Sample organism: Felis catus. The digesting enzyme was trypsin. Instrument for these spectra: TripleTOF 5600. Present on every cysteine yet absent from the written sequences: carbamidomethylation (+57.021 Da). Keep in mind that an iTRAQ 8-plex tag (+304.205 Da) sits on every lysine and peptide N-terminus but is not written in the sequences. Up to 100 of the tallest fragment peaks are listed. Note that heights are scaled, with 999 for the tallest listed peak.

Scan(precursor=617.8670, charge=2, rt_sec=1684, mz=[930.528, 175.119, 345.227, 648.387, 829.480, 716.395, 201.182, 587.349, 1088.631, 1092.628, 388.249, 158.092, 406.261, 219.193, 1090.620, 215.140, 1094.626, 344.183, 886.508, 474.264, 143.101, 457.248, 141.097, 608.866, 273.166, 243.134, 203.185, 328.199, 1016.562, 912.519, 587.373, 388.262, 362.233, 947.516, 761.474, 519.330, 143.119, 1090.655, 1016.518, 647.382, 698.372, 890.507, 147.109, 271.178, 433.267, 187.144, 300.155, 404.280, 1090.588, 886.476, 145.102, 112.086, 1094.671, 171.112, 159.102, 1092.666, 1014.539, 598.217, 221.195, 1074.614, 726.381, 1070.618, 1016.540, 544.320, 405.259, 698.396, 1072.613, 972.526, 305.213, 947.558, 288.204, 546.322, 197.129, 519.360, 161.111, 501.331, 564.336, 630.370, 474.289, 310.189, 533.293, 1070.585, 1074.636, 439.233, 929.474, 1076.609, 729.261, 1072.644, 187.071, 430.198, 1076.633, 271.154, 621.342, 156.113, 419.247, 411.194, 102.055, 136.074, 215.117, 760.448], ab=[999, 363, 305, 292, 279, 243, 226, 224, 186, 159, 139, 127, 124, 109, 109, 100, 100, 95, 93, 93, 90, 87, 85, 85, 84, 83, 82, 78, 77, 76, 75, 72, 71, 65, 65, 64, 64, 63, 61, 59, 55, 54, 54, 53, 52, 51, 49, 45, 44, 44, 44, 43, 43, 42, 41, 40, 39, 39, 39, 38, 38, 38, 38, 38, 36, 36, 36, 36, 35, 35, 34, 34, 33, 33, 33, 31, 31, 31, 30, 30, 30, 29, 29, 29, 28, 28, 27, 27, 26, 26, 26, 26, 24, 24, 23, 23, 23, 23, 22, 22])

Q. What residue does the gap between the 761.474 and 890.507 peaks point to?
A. Delta = 129.033; match: glutamate (E) (residue mass 129.043).

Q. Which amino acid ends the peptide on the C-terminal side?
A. Residue: arginine (R).

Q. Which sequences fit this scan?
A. TIEIEGLR
Confidence: almost certain, 99%

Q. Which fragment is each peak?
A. 175.119 y1, 288.204 y2, 345.227 y3, 474.264 y4, 587.349 y5, 716.395 y6, 829.480 y7, 406.261 b1, 648.387 b3, 761.474 b4, 890.507 b5, 158.092 y1-NH3, 271.178 y2-NH3, 328.199 y3-NH3, 457.248 y4-NH3, 501.331 b2-H2O, 630.370 b3-H2O, 608.866 prec-H2O²⁺, 300.155 int(IEG), 102.055 E immonium, 112.086 R-NH3 immonium, 305.213 cleaved tag

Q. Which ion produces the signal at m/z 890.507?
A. Assignment for m/z 890.507: b5, i.e. the first 5 residues (TIEIE), charge 1+.